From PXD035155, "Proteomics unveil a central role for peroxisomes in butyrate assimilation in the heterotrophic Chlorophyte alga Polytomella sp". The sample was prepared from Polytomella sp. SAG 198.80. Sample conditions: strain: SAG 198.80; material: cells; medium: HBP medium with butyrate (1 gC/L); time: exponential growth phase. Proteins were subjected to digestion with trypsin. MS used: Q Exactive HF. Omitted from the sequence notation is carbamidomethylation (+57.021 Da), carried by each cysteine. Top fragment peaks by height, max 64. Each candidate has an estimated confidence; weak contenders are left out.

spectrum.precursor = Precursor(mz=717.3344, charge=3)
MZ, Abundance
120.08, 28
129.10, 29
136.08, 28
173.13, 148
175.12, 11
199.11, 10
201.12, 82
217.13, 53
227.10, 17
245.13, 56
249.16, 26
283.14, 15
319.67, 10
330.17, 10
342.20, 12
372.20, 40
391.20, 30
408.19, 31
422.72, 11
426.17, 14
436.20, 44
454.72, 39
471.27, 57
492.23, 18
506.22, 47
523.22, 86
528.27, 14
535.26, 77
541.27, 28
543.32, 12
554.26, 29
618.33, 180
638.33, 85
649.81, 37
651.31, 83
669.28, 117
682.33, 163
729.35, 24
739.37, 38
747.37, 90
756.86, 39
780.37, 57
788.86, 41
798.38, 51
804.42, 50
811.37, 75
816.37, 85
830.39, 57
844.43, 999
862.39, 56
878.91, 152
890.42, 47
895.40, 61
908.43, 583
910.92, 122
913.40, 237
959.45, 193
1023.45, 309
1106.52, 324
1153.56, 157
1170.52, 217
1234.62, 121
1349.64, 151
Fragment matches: 175.12 is y1 +R, 436.20 is y3 +NM(ox), 535.26 is y4 +V, 682.33 is y5 +F, 811.37 is y6 +E, 908.43 is y7 +P, 454.72 is y7^2, 1023.45 is y8 +D, 1170.52 is y9 +F, 649.81 is y10^2 +K, 788.86 is y12^2 +YD, 862.39 is y13^2 +F, 910.92 is y14^2 +P, 201.12 is b2 +SL, 330.17 is b3 +E, 372.20 is y3-CH4SO, 471.27 is y4-CH4SO, 618.33 is y5-CH4SO, 747.37 is y6-CH4SO, 844.43 is y7-CH4SO, 890.42 is y7-H2O, 422.72 is y7-CH4SO^2, 959.45 is y8-CH4SO, 1106.52 is y9-CH4SO, 1234.62 is y10-CH4SO, 1349.64 is y11-CH4SO, 756.86 is y12-CH4SO^2, 830.39 is y13-CH4SO^2, 878.91 is y14-CH4SO^2, 173.13 is a2, 391.20 is internal DKF, 426.17 is internal FYD, 506.22 is internal DKFD, 523.22 is internal PFYD, 554.26 is internal FYDK, 651.31 is internal PFYDK, 798.38 is internal PFYDKF, 120.08 is immonium F, 136.08 is immonium Y
ID: SLEPFYDKFDPEFVNM(ox)R
Certainty: 99%
Modifications: oxidation on M16
Theoretical neutral mass: 2148.9826 Da
Precursor error: -0.6 ppm
Intensity explained: 80%
Protein match: H(+)-transporting two-sector ATPase (PPAR00522_LOCUS7494, A0A6U0VAK8)
Location: 451-467
Measured neutral mass: 2148.981 Da
Order taken from the database: S1-L2, Y6-D7, N15-M16